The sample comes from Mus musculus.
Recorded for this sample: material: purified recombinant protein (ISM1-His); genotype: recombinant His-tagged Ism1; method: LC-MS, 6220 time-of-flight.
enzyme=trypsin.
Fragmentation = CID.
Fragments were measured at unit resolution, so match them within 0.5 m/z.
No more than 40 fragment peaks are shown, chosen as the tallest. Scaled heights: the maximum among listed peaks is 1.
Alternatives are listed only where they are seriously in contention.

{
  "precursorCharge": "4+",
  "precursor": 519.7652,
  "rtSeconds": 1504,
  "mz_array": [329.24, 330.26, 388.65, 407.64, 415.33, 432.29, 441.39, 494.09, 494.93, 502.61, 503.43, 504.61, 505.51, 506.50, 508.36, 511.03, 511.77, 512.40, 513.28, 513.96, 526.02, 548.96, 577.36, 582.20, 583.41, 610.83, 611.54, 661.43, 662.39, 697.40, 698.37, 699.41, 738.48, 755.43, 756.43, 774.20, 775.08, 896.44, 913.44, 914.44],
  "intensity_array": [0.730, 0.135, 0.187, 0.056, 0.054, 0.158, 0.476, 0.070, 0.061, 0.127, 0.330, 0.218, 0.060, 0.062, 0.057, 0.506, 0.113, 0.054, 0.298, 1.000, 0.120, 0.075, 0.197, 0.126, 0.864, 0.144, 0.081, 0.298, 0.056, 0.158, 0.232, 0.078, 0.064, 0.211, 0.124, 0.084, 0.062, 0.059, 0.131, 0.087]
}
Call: QRFPPETGHPSLQ(deam)RDGPR (0.85)
Modified residues: deamidation on Q13
Calculated monoisotopic mass: 2075.0297 Da
Mass error: +1.0 ppm
Intensity explained: 61%
Backbone bonds with an ion: 6 of 17
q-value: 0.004
From protein: Isthmin-1 (Ism1, A2ATD1)
Taxon: Mus musculus
Residues the ladder does not order: Q1-F3, P4-E6, P10-D15, G16-R18
Interpreted peaks: 329.24 y3, 388.65 y10(3+), 407.64 y11(3+), 415.33 b3-NH3, 432.29 b3, 441.39 y12(3+), 512.40 b4-NH3, 513.96 y9(2+), 526.02 b9(2+), 582.20 y10(2+) or y5-H2O, 583.41 b15(3+) or y5-NH3, 610.83 y11(2+), 661.43 y12(2+), 738.48 b6-NH3, 755.43 b6, 756.43 b6 iso1, 913.44 b8, 914.44 b8 iso1